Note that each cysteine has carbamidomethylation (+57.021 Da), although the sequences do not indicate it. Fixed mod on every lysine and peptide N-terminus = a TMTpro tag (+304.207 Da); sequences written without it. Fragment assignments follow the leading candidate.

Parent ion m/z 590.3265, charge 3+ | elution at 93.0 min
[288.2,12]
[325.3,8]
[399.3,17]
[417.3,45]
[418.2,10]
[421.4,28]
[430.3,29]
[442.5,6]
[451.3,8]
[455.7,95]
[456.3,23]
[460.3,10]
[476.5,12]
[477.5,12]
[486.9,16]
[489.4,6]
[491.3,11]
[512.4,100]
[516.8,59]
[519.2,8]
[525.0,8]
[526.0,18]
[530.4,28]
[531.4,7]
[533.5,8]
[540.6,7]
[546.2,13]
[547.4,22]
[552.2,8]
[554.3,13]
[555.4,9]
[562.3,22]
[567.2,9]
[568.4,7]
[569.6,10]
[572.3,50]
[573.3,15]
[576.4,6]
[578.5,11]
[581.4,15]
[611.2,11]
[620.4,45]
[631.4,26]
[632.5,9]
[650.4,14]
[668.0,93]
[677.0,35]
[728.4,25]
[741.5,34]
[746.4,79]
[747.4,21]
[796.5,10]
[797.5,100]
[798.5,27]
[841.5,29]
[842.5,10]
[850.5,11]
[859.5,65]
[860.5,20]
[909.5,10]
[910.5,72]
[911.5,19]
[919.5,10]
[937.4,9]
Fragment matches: 288.2 is y2+ | 417.3 is y3+ | 530.4 is y4+ | 631.4 is y5+ | 746.4 is y6+ | 859.5 is y7+ | 430.3 is y7++ | 486.9 is y8++ | 650.4 is b3+ | 797.5 is b4+ | 910.5 is b5+ | 512.4 is b6++ | 620.4 is b8++ | 677.0 is b9++ | 741.5 is b10++ | 668.0 is b9-H2O++ | 399.3 is y3-H2O+ or b4++ | 418.2 is y3+ isotope | 531.4 is y4+ isotope | 632.5 is y5+ isotope | 747.4 is y6+ isotope | 798.5 is b4+ isotope | 860.5 is y7+ isotope | 911.5 is b5+ isotope
Plausible peptides: {"TEDFIIDTLELR": 0.99}
Mods: only the fixed ones; Error: -0.1 ppm; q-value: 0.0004; From protein: Exosome complex component 10 (EXOSC10, Q01780); Residues: 335-346; Protein's organism: Homo sapiens; Precursor neutral mass: 1767.958 Da; Order not shown by the fragments: T1-D3, L11-R12

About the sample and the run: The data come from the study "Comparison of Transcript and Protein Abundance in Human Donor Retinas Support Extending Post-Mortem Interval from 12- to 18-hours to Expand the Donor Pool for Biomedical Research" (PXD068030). The sample is from Homo sapiens. The sample: material: retina (macular punch inferior to fovea); mixed in multiplex: post-mortem interval 12 h and 18 h, 7 donors; fraction: high pH fraction 22% acetonitrile. Proteolysis was carried out with trypsin. Run on Orbitrap Eclipse, fragmented with CID. Expect fragment mass errors of up to 0.5 m/z.